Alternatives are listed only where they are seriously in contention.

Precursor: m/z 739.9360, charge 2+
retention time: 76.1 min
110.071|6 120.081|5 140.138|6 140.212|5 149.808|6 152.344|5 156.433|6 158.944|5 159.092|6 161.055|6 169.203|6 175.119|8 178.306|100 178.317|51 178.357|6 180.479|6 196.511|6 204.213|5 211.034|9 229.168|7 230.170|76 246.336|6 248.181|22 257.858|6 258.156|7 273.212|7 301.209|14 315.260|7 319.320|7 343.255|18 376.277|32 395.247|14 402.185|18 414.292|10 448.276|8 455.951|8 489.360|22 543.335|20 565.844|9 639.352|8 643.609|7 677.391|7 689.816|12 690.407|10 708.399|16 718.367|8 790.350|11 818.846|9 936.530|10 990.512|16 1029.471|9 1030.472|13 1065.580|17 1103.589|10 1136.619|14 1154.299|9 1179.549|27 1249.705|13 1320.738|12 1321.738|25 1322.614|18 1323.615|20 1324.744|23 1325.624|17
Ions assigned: y1 376.28 | y2 489.36 | y6 936.53 | y7 1065.58 | y8 1136.62 | b1 343.26 | b2 414.29 | b3 543.34 | b7 990.51 | b8 1103.59 | a1 315.26 | imm. F 120.08 | tag ion 230.17
Best hit: [+229.1629]-LAEGFNELK[+229.1629]
Assignment confidence: highly likely, 95%
Modified residues: a TMT 6/10/11-plex tag on the N-terminus and a TMT 6/10/11-plex tag on K9
Theoretical neutral mass: 1477.8546 Da
Error: +1.9 ppm
Intensity explained: 28%
Observed mass: 1477.857 Da

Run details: Source organism: Arabidopsis thaliana. Recorded for this sample: strain: Col-4; material: seedlings; genotype: wild type; medium: half-strength Murashige and Skoog, 1% sucrose, agar; fraction: 5. Proteolysis: trypsin. The fragmentation method was HCD, and the measurements were made on Orbitrap Fusion Lumos.